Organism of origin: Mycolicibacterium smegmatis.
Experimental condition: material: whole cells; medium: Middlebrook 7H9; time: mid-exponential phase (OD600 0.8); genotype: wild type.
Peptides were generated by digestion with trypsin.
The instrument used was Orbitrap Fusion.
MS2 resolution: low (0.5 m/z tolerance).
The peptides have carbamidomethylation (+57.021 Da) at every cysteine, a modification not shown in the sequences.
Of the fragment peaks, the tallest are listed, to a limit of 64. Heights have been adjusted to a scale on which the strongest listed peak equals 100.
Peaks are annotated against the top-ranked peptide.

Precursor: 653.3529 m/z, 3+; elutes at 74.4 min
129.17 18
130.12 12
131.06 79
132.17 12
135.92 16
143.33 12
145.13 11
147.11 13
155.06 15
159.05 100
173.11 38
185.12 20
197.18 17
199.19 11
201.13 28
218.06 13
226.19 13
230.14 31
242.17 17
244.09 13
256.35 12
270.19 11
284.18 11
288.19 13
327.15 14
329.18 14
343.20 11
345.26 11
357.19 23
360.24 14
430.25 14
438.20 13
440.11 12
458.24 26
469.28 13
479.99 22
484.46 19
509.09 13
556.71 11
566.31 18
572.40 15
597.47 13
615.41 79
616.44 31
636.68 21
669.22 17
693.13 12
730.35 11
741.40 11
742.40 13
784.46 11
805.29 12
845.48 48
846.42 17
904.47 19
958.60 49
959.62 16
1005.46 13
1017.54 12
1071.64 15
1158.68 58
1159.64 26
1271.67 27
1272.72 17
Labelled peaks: 147.11 y1 +K | 218.06 y2 +A | 615.41 y6 | 730.35 y7 +D | 845.48 y8 +D | 958.60 y9 +L | 479.99 y9^2 | 1071.64 y10 +L | 1158.68 y11 +S | 1271.67 y12 +I | 636.68 y12^2 | 693.13 y13^2 +L | 159.05 b2 +SA | 230.14 b3 +A | 129.17 y1-18 | 201.13 y2-17 | 131.06 a2 | 616.44 y6 isotope | 846.42 y8 isotope | 959.62 y9 isotope | 1159.64 y11 isotope | 1272.72 y12 isotope
Proposed peptide: SAATDAGLISLLDDPKATAK [0.98]
Formula: C84H144N22O31 | Precursor mass error: +0.0 ppm | Explained intensity: 54% | Backbone bonds with an ion: 12 of 19 | Taxon: Mycolicibacterium smegmatis